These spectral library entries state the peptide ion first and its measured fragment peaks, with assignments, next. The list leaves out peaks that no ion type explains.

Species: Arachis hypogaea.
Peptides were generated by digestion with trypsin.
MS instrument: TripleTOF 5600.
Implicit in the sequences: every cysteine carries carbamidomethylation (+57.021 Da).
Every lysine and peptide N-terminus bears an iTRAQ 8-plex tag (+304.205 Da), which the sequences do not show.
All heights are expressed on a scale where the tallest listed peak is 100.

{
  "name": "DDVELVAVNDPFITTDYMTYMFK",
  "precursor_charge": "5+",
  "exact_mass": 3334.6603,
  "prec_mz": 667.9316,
  "MZ": [104.05, 136.08, 230.08, 237.13, 245.13, 265.12, 300.12, 305.21, 318.13, 327.13, 360.16, 420.24, 451.32, 535.27, 598.39, 634.33, 675.33, 729.43, 763.38, 876.46, 892.48, 975.53, 976.51, 993.53, 1046.56],
  "int": [5, 45, 4, 7, 15, 3, 5, 4, 7, 3, 4, 23, 30, 75, 32, 27, 3, 14, 100, 56, 4, 12, 4, 4, 9],
  "assignment": ["immonium M", "immonium Y", "int ND", "int TY-CO", "int PF", "int TY", "int TTD-H2O", "tag ion", "int TTD", "int NDP", "int DPF", "b(1)+", "y(1)+", "b(2)+", "y(2)+", "b(3)+", "int PFITTD", "y(3)+", "b(4)+", "b(5)+", "y(4)+", "b(6)+", "y(5)-NH3+", "y(5)+", "b(7)+"]
}
Chance of being right: 99%